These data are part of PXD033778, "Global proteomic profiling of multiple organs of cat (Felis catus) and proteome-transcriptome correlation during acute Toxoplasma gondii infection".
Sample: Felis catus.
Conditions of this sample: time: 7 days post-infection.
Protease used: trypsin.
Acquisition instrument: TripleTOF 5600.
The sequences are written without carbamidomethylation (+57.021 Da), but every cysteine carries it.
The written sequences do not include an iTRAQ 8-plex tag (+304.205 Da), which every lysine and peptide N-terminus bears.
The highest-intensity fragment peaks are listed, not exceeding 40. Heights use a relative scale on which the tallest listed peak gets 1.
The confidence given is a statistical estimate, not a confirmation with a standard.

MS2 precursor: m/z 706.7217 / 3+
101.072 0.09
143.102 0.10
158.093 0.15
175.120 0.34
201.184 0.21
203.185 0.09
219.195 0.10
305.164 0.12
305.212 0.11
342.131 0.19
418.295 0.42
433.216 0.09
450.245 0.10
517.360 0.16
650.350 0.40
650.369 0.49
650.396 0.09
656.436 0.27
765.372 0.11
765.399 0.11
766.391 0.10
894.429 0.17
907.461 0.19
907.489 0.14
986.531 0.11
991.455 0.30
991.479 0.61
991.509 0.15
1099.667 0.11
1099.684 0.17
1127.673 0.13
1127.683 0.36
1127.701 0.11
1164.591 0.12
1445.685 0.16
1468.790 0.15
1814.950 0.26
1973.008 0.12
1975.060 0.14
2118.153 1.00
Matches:
1. LVRPGTAQPEDTVQFR (prob. 0.99)
Mass error: -4.9 ppm
Explained intensity: 62%
Bond coverage: 9 of 15
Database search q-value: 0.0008
Observed mass: 2117.143 Da
Fragment matches: 158.093 = y1-NH3 | 175.120 = y1 | 305.164 = y2-NH3 | 305.212 = cleaved tag | 342.131 = PED internal | 418.295 = b1 | 433.216 = y3-NH3 | 450.245 = y3 | 517.360 = b2 | 650.369 = y5 | 656.436 = b3-NH3 | 765.399 = y6 | 894.429 = y7 | 991.479 = y8 | 1099.684 = a8 | 1127.683 = b8 | 1445.685 = y13 | 1468.790 = b11 | 2118.153 = prec